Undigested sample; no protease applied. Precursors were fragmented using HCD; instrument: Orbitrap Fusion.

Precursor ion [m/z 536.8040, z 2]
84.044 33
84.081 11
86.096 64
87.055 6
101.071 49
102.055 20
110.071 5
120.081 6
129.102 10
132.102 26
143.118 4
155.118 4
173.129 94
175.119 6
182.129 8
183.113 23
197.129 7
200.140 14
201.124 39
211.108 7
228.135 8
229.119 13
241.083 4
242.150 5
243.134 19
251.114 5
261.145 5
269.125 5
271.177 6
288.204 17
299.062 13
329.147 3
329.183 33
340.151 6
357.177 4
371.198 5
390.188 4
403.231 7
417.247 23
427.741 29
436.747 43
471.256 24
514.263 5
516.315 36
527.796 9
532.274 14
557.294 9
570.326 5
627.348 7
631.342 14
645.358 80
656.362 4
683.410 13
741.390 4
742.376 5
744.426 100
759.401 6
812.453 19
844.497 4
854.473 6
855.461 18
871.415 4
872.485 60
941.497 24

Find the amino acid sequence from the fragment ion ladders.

The uncharged mass of the precursor at m/z 536.8040 (2+) is 1071.593 Da.

From the C-terminus, the y series, with water plus one proton (19.018) as its origin:
y1 132.102: +113.084 = L/I
y2 288.204: +156.102 = R
y3 417.247: +129.043 = E
y4 516.315: +99.068 = V
y5 645.358: +129.043 = E
y6 744.426: +99.068 = V
y7 872.485: +128.059 = Q
The whole peptide (MH+) lies 200.12 above the last y ion, matching perhaps L/I + S, or T + V (order unknown)

b series, N-terminal residue first, counted from a proton (1.007):
b2 201.124: +200.117 = perhaps L/I + S, or T + V (order unknown)
b3 329.183: +128.059 = Q
b5 557.294: +228.111 = perhaps D + L/I, or E + V, or M + P (order unknown)
b6 656.362: +99.068 = V
The gap from the last b ion to the whole peptide (MH+, less water) is 398.23, which corresponds to an unresolved gap

Reading, N- to C-terminus: (200.117 Da)QVEVERL (unresolved stretches are given as masses). Each L may be isoleucine.

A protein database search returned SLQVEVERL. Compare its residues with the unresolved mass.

Gap 200.117 -> SL (200.116)
The whole peptide comes to 1071.592 Da, against 1071.593 measured.

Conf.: almost certain, 99%
Fragment matches:
  744.43 y6
  173.13 a2
  645.36 y5
  86.10 imm L/I
  872.49 y7
  101.07 imm Q
  436.75 y7++
  201.12 b2
  516.32 y4
  84.04 imm E-H2O
  329.18 b3
  427.74 y7-H2O++
  132.10 y1
  471.26 b8++
  417.25 y3
  183.11 b2-H2O
  102.06 imm E
  855.46 y7-NH3
  288.20 y2
  200.14 internal QV-CO
  229.12 internal VE
  527.80 prec-H2O++
  557.29 b5
  228.14 internal QV
  211.11 internal VE-H2O
  627.35 y5-H2O
  854.47 y7-H2O
  271.18 y2-NH3
  514.26 internal EVER
  242.15 internal LQ
  357.18 internal QVE
  656.36 b6
Another precursor seems to contribute: KIQEALEEL, 2+, precursor 536.80. Ions: y2 261.15, y3 390.19, b5 570.33, b6 683.41, b7 812.45, b8 941.50